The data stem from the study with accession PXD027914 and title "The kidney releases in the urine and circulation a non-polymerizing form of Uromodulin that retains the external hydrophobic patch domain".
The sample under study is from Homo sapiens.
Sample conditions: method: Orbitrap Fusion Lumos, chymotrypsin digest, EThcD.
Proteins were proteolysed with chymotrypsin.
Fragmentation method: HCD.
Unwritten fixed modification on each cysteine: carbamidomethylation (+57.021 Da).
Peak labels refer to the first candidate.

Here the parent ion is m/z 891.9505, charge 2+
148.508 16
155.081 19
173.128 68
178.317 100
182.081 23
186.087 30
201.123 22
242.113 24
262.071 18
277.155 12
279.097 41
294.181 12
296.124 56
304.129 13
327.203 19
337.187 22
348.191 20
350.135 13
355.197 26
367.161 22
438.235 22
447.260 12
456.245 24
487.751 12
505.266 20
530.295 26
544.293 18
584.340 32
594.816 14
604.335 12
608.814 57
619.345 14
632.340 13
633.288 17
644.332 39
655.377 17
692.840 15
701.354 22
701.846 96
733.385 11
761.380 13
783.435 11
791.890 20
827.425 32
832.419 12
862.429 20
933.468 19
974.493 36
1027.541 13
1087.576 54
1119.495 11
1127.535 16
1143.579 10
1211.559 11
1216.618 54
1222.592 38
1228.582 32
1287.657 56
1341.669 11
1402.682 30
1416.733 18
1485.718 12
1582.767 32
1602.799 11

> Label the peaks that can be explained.
y1 +Y at 182.081, y2 +N at 296.124, y3 +A at 367.161, y10 at 1127.535, y11 +T at 1228.582, y12 +I at 1341.669, y14 +GS at 1485.718, y15 +P at 1582.767, y15++ at 791.890, b2 +SL at 201.123, b4 +PG at 355.197, b11 at 1027.541, b14 +FLE at 1416.733, y2-NH3 at 279.097, y3-NH3 at 350.135, y11-NH3 at 1211.559, b4-H2O at 337.187, b11-H2O++ at 505.266, a2 at 173.128, a4 at 327.203, internal-PGS at 242.113, internal-PGSIT at 456.245, internal-PGSITK at 584.340

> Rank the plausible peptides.
SLPGSITKAGDFLEANY (0.99)

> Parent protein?
Complement C3 (C3, P01024), residues 1164 to 1180.

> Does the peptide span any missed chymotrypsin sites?
The chain stayed uncut after F12 and L13, which makes 2.